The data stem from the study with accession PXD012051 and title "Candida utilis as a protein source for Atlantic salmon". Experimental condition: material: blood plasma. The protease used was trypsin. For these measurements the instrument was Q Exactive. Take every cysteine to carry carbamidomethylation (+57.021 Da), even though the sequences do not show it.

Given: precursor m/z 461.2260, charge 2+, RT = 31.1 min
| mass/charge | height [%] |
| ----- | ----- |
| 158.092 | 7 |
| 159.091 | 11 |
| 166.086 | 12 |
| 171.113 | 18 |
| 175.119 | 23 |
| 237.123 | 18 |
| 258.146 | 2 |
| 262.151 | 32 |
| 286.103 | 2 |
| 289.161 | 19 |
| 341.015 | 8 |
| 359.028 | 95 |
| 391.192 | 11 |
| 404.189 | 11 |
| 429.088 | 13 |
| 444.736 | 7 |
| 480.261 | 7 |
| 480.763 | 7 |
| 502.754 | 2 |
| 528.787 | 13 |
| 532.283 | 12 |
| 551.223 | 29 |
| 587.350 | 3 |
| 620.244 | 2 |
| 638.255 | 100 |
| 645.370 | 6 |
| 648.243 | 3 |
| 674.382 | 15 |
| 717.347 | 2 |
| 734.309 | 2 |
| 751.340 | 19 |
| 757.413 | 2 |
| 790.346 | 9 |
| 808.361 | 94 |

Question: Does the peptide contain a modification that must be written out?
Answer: No modifications to list.

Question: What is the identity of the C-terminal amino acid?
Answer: R, that is, arginine.

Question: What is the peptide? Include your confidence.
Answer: LGLSCESR
Match probability: 99%

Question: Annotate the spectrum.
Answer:
y1-NH3: 158.092
b2: 171.113
y1: 175.119
GLS internal: 258.146
y2: 262.151
y3: 391.192
y4: 551.223
y5-H2O: 620.244
y5: 638.255
y6-NH3: 734.309
y6: 751.340
y7-H2O: 790.346
y7: 808.361

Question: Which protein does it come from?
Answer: Complement C4 (LOC106612870, A0A1S3T028), residues 704 to 711; the same sequence is also encoded elsewhere (other genes: 1).